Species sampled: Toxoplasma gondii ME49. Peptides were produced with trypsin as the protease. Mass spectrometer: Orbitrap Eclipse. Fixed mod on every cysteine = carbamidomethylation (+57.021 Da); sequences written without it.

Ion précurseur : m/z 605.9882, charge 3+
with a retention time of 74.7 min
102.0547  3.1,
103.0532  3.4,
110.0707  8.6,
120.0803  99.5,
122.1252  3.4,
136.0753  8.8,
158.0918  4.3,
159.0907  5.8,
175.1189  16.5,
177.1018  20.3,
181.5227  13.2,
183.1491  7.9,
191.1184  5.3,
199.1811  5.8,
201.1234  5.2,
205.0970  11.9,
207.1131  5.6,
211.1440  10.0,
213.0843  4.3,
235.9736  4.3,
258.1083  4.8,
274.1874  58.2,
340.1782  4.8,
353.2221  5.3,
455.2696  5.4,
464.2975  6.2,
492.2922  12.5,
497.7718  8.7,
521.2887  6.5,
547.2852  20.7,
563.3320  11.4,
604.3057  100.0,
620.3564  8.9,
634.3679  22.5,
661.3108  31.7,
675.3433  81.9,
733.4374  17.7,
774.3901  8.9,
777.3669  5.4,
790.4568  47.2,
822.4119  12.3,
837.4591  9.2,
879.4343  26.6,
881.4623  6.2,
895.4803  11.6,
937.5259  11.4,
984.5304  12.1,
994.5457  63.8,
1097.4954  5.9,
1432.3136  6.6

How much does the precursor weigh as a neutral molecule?
First m/z − 1.00728, then × 3: 1814.943 Da.

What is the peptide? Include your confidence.
IGAHLAAVGFGFAGGTDVR [confident, 99%]

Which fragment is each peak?
110.0707 → Imm-H
120.0803 → Imm-F
158.0918 → y1-NH3
175.1189 → y1
177.1018 → int. GF-CO
205.0970 → int. GF
274.1874 → y2
464.2975 → a5
492.2922 → b5
547.2852 → y5
563.3320 → b6
604.3057 → y6
634.3679 → b7
675.3433 → y7
733.4374 → b8
790.4568 → b9
822.4119 → y8
879.4343 → y9
937.5259 → b10
994.5457 → b11